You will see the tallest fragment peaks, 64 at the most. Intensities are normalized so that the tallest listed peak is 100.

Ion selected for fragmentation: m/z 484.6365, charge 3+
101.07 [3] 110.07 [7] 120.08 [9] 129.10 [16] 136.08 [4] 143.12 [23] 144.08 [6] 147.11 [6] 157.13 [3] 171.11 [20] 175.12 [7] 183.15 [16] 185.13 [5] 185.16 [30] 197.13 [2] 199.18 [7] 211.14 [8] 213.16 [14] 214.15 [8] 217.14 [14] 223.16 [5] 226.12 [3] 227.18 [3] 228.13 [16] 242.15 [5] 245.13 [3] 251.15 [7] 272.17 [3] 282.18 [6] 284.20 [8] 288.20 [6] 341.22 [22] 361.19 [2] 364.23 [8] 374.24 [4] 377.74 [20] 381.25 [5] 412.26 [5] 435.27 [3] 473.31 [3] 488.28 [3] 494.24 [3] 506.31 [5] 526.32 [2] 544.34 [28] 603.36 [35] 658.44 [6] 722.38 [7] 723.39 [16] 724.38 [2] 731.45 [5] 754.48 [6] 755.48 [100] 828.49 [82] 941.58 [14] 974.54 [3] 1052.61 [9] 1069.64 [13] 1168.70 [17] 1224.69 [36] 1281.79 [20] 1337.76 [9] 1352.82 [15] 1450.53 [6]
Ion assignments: [(828.49, "y7"), (143.12, "a2"), (341.22, "int LVQ"), (1281.79, "y11"), (171.11, "b2"), (1168.70, "y10"), (1352.82, "y12"), (941.58, "y8"), (1069.64, "y9"), (1052.61, "y9-17"), (284.20, "b3"), (175.12, "y1"), (288.20, "y2"), (412.26, "int ALVQ"), (101.07, "Imm-Q"), (526.32, "y9-18^2+")]
Leading candidate: VALVQIPSKVELR (confidence 99%)
Modifications: none
Molecular formula: C66H118N18O18
Residues the ladder does not order: P7-E11

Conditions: Derived from Arabidopsis thaliana. Sample details: strain: Col-0; material: root; treatment: biotin 150 µM, 1 h; extract: streptavidin pull-down of biotinylated proteins. The enzyme used for digestion was trypsin. Acquired on Q Exactive HF. Fragment peaks have been charge-reduced to 1+ wherever their charge could be determined.